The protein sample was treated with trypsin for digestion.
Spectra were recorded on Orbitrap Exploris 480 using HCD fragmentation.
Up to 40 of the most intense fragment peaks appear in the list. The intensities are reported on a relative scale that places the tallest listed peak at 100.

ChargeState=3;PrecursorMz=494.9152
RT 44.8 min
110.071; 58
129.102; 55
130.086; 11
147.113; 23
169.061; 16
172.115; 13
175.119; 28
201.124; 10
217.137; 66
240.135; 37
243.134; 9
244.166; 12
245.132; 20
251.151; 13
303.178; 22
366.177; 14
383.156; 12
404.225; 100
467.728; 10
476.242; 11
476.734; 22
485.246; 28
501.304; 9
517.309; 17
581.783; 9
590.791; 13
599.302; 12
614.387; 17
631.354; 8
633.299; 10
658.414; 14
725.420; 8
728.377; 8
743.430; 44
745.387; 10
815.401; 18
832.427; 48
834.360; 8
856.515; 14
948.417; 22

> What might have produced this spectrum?
- EGVDLHSNNLTQR (0.99)

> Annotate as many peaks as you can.
175.119 y(1)+; 303.178 y(2)+; 404.225 y(3)+; 517.309 y(4)+; 631.354 y(5)+; 832.427 y(7)+; 485.246 y(8)++; 599.302 y(10)++; 815.401 y(7)-NH3+; 476.242 y(8)-H2O++; 476.734 y(8)-NH3++; 169.061 b(2)-H2O+; 383.156 b(4)-H2O+; 633.299 b(6)-H2O+; 948.417 b(9)-H2O+; 581.783 b(11)-H2O++; 251.151 int LH; 366.177 int DLH; 110.071 Imm-H

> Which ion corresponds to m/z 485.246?
The peak at m/z 485.246 is y(8)++: the last 8 residues (HSNNLTQR), charge 2+.

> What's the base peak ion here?
The ion observed at m/z 404.225 is y(3)+. It represents the last 3 residues (TQR), charge 1+.